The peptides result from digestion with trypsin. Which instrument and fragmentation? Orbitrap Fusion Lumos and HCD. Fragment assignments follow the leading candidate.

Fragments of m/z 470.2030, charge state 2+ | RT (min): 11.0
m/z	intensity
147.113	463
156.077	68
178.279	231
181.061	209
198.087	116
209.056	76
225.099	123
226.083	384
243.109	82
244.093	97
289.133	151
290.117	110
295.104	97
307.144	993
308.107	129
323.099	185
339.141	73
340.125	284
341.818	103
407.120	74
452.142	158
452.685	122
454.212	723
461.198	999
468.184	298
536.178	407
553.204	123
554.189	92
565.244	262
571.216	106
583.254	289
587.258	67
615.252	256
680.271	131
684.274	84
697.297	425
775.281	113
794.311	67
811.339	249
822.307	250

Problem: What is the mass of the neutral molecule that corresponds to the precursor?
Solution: 938.391 Da; that is (m/z − 1.00728) times 2.

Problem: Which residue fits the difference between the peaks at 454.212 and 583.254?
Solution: Delta = 129.042; match: glutamate (E) (residue mass 129.043).

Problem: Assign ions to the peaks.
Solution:
147.11  y1
225.10  b2-H2O
226.08  b2-NH3
243.11  b2
244.09  int(NE)
289.13  y2-H2O
290.12  y2-NH3
307.14  y2
308.11  int(FC(cam))
339.14  b3-H2O
340.13  b3-NH3
454.21  y3
461.20  prec-H2O^2
468.18  b4-H2O
565.24  y4-H2O
583.25  y4
615.25  b5-H2O
680.27  y5-NH3
697.30  y5
775.28  b6-H2O
794.31  y6-NH3
811.34  y6

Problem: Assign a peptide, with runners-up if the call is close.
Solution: QNNEFC(cam)K (0.99)